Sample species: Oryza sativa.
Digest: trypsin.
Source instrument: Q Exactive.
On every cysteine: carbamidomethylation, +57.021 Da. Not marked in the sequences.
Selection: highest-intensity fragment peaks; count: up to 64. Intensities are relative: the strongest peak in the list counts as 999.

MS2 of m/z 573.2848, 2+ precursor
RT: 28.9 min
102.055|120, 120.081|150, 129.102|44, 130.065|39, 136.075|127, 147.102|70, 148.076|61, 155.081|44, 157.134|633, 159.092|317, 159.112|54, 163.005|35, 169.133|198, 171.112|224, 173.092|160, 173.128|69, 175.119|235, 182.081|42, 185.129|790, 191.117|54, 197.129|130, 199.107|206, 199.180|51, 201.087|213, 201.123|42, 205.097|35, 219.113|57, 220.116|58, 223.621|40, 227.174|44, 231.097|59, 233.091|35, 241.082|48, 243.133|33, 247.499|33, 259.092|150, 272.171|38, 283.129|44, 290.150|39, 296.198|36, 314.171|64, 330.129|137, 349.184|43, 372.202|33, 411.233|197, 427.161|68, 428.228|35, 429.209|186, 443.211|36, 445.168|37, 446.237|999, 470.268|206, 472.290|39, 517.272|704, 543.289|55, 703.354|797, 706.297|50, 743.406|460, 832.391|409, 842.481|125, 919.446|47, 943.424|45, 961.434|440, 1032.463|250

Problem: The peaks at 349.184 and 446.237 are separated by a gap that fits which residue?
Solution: The gap comes to 97.053. The residue that fits is proline (P), residue mass 97.053.

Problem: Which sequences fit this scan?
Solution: LAEEWAPSSR - 99%

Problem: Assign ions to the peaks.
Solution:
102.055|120 Imm-E, 120.081|150 unknown, 129.102|44 unknown, 130.065|39 unknown, 136.075|127 unknown, 147.102|70 unknown, 148.076|61 unknown, 155.081|44 unknown, 157.134|633 a2, 159.092|317 Imm-W, 159.112|54 unknown, 163.005|35 unknown, 169.133|198 unknown, 171.112|224 unknown, 173.092|160 internal AE-CO, 173.128|69 unknown, 175.119|235 y1, 182.081|42 unknown, 185.129|790 b2, 191.117|54 unknown, 197.129|130 unknown, 199.107|206 unknown, 199.180|51 unknown, 201.087|213 internal AE, 201.123|42 unknown, 205.097|35 unknown, 219.113|57 unknown, 220.116|58 unknown, 223.621|40 unknown, 227.174|44 unknown, 231.097|59 internal EE-CO, 233.091|35 unknown, 241.082|48 internal EE-H2O, 243.133|33 unknown, 247.499|33 unknown, 259.092|150 internal EE, 272.171|38 unknown, 283.129|44 unknown, 290.150|39 unknown, 296.198|36 unknown, 314.171|64 b3, 330.129|137 internal AEE, 349.184|43 y3, 372.202|33 unknown, 411.233|197 unknown, 427.161|68 unknown, 428.228|35 y4-H2O, 429.209|186 y4-NH3, 443.211|36 b4, 445.168|37 unknown, 446.237|999 y4, 470.268|206 unknown, 472.290|39 unknown, 517.272|704 y5, 543.289|55 unknown, 703.354|797 y6, 706.297|50 unknown, 743.406|460 unknown, 832.391|409 y7, 842.481|125 unknown, 919.446|47 unknown, 943.424|45 y8-H2O, 961.434|440 y8, 1032.463|250 y9